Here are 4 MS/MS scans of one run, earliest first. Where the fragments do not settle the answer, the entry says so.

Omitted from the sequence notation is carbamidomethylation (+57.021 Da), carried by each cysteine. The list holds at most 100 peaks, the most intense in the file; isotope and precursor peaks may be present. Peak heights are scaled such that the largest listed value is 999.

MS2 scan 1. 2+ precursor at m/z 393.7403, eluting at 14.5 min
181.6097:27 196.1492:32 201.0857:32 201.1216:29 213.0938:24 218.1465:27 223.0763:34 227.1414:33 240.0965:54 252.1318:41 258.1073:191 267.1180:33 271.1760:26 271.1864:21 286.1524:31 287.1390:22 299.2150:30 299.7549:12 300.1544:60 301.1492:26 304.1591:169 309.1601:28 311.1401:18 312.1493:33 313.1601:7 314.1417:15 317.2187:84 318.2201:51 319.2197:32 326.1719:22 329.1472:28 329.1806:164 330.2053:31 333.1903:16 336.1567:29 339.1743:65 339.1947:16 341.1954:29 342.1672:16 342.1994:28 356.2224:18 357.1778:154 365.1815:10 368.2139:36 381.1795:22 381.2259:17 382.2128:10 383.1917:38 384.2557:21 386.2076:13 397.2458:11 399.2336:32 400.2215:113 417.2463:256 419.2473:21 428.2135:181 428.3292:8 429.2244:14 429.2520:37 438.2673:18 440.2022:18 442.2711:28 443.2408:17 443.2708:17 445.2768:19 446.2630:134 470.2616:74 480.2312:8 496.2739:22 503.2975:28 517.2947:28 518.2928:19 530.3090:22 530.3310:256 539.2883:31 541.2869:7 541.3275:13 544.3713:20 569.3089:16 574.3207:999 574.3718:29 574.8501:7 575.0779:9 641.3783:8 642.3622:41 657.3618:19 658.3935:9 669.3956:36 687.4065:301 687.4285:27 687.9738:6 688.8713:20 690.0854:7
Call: VIGAEVAK (high)
Chemical formula: C35H63N9O11
From protein: D-erythrulose-4-phosphate isomerase (eryI, Q9ZB26)
Identified fragments:
- 201.12: y(2)-NH3
- 218.15: y(2)
- 240.10: GAE-H2O internal
- 258.11: GAE internal
- 300.15: AEV internal
- 317.22: y(3)
- 357.18: GAEV internal
- 446.26: y(4)
- 470.26: b(5)
- 517.29: y(5)
- 574.32: y(6)
- 669.40: y(7)-H2O
- 687.41: y(7)

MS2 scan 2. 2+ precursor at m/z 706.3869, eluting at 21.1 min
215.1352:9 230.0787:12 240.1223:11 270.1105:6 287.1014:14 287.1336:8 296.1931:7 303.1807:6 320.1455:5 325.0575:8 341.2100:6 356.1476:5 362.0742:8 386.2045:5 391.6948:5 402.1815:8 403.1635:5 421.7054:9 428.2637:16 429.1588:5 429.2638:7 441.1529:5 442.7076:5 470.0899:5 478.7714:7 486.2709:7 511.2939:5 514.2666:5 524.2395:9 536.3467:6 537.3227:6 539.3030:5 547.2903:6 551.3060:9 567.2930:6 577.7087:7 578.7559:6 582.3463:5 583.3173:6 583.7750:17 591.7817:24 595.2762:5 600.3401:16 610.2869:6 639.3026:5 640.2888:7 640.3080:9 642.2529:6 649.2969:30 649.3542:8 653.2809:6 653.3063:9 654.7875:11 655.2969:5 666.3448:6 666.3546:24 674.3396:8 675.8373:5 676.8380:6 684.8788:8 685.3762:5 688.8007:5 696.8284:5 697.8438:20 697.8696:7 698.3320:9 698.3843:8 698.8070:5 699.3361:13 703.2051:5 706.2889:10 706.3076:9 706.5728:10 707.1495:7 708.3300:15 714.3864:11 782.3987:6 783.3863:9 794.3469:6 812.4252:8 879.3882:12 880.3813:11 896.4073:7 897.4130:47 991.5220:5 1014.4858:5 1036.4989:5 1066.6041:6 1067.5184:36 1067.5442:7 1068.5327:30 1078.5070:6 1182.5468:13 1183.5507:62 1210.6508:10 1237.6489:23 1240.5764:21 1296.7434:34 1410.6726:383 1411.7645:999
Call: DNVVEVRPVTGAR (fairly high)
Chemical formula: C59H102N20O20
From protein: HlyD family secretion protein (BruAb1_0317, Q57F67)
Identified fragments:
- 230.08: b(2)
- 303.18: y(3)
- 428.26: y(8) 2+
- 486.27: y(5)-NH3
- 582.35: y(6)-H2O
- 583.32: y(6)-NH3
- 600.34: y(6)
- 639.30: b(6)-NH3
- 697.87: parent-NH3 2+
- 812.43: b(7)
- 991.52: b(9)-NH3
- 1066.60: y(10)-NH3
- 1237.65: b(12)
- 1296.74: y(12)
- 1411.76: parent

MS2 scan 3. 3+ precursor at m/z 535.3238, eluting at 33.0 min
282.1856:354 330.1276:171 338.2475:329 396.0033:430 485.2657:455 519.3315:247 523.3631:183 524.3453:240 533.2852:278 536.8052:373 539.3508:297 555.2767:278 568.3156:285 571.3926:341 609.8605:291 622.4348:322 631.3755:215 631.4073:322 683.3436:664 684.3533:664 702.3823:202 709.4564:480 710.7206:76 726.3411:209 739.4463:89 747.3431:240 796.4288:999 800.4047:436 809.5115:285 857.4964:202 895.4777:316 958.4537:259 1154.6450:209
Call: LKPLAVSVLDAGGHVK (fairly high)
Chemical formula: C73H126N20O20
From protein: GlcG protein (BruAb1_1757, Q57BA9)
Identified fragments:
- 523.36: b(5)
- 568.32: y(6)
- 622.43: b(6)
- 683.34: y(7)
- 709.46: b(7)
- 796.43: y(8)

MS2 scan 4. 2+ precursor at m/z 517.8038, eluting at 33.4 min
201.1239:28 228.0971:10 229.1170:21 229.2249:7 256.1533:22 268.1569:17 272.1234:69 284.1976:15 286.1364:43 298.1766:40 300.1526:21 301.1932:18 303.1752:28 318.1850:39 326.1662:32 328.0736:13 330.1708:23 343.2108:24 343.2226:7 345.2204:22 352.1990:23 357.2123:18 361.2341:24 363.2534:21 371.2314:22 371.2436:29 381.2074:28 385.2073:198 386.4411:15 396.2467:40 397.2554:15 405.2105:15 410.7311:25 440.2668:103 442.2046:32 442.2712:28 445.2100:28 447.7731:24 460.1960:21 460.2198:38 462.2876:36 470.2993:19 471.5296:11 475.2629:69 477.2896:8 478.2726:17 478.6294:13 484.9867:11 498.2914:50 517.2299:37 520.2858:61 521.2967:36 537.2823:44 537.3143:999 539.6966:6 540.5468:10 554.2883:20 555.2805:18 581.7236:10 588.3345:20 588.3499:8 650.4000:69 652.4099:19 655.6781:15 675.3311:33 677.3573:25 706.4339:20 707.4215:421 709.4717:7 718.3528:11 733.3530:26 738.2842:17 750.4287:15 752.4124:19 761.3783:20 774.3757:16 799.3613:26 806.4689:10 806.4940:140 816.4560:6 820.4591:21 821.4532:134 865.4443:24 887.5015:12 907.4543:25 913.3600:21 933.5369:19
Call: LDAVVYRAK (medium)
Identified fragments:
- 201.12: a(2)
- 229.12: b(2)
- 300.15: b(3)
- 381.21: b(4)-H2O
- 385.21: DAVV internal
- 470.30: a(5)
- 498.29: b(5)
- 520.29: y(4)-NH3
- 537.31: y(4)
- 806.49: y(7)

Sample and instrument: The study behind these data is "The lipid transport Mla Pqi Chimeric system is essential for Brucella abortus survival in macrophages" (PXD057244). The origin of the sample is Brucella abortus. The sample: material: cell lysate; extract: Strep-tag affinity pull-down of MpcA (MagStrep XT beads). Protease for the digest: trypsin. The instrument in this experiment was timsTOF Pro.